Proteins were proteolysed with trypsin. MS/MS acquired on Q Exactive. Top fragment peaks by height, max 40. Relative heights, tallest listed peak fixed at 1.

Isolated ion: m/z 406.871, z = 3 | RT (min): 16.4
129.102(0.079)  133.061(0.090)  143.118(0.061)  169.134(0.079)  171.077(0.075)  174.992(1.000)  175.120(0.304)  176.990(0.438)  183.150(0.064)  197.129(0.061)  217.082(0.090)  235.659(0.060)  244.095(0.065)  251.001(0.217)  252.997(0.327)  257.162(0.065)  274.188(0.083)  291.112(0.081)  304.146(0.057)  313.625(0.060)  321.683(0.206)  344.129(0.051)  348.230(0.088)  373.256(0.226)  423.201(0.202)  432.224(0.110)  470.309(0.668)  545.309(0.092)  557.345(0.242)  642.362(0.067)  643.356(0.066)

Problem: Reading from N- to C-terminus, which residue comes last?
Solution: R = arginine.

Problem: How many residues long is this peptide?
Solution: A total of 11 residues.

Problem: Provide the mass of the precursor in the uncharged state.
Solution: Using (m/z − 1.00728) × 3, the mass is 1217.591 Da.

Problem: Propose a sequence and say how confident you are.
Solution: {"TDDQTTSPVVR": "99%"}

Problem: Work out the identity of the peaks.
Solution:
175.120  y1
274.188  y2
373.256  y3
470.309  y4
235.659  y4 2+
557.345  y5
217.082  b2
257.162  y2-NH3